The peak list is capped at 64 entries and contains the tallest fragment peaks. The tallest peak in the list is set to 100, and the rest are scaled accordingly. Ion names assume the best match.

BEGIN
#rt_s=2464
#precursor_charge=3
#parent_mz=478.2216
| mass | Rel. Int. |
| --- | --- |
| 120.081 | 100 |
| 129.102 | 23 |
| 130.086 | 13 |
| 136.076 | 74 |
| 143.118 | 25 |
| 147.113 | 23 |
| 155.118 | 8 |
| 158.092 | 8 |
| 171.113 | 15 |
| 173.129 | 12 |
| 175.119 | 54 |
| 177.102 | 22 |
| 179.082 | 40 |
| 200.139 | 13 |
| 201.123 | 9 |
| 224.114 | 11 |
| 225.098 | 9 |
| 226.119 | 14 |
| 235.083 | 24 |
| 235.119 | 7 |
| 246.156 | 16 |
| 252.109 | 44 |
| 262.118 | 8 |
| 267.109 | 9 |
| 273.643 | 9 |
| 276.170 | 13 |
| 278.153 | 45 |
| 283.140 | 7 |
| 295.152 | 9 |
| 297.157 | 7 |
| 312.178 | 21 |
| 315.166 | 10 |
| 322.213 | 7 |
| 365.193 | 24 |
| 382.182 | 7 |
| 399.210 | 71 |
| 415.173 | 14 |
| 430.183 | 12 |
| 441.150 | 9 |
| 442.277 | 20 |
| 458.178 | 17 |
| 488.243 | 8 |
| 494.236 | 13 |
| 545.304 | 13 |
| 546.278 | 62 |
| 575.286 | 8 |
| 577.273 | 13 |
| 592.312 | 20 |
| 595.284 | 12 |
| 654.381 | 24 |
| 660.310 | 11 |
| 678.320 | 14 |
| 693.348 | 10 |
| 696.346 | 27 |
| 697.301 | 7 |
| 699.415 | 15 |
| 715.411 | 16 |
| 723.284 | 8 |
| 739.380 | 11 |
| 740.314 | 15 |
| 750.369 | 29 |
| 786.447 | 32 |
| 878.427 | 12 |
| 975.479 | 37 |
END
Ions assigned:
y1 +R: 175.119
y2 +H: 312.178
y3 +S: 399.210
y4 +F: 546.278
y4 2+: 273.643
y5 +F: 693.348
y6 +G: 750.369
y7 +Q: 878.427
y8 +P: 975.479
y8 2+: 488.243
b3 +[Carbamyl]-YNH: 458.178
b6 +PQG: 740.314
y1-NH3: 158.092
y2-NH3: 295.152
y3-NH3: 382.182
b3-NH3: 441.150
b6-NH3: 723.284
a1: 179.082
a3: 430.183
internal NH-CO: 224.114
internal SH: 225.098
internal PQ: 226.119
internal HP: 235.119
internal NH: 252.109
internal PQG: 283.140
internal PQGFF: 577.273
imm F: 120.081
imm Y: 136.076
Interpretation: [Carbamyl]-YNHPQGFFSHR
P(correct): 0.99
Other candidates: none
Explained intensity: 55%
Backbone bonds with an ion: 8 of 10
Protein: THO complex subunit 5 (THOC5, Q13769)
Location: 673-683
Protein's organism: Homo sapiens
Precursor neutral mass: 1431.643 Da
Order taken from the database: Y1-H3

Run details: The specimen is from Homo sapiens. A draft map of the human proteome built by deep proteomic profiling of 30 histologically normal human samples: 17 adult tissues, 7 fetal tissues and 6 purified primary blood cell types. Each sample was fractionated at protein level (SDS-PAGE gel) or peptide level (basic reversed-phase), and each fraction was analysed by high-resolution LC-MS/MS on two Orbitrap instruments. Sample details: clinical group: histologically normal; time: adult; material: CD4+ T cells; extract: basic reversed-phase peptide fractionation; method: basic reversed-phase fractionation, LTQ Orbitrap Elite; fraction: 12. Enzymatic digestion was performed using trypsin. Precursors were fragmented using HCD.